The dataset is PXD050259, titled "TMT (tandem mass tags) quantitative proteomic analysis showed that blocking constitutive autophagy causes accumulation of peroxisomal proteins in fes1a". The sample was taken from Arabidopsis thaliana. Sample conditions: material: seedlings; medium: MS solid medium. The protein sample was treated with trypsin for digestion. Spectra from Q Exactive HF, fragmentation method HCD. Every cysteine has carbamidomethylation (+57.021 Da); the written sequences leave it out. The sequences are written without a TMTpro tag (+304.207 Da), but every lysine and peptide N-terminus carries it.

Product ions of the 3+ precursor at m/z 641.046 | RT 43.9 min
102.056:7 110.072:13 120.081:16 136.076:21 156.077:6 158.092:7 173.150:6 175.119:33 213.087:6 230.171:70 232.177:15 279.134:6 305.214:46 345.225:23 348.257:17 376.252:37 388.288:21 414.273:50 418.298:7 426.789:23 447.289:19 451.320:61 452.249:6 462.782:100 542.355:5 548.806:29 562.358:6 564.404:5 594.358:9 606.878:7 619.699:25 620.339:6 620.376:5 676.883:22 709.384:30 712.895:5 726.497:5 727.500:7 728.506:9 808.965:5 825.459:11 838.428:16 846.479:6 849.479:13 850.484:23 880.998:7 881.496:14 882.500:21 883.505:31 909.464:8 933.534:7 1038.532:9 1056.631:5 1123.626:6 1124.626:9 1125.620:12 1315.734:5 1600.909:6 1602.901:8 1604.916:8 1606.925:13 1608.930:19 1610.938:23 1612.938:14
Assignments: y1 +K 451.320 | y4²⁺ +AEK 542.355 | y5²⁺ +E 606.878 | b1 +A 376.252 | b2 +A 447.289 | b3 +F 594.358 | b4 +D 709.384 | b5 +E 838.428 | b6 +A 909.464 | a1 348.257 | imm. E 102.056 | imm. F 120.081 | whole tag 305.214
Top hit: AAFDEAEKK
Match confidence: confident
Runners-up: none in contention
Mods: only the fixed ones
Monoisotopic mass: 1920.1138 Da
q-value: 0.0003
Observed mass: 1920.116 Da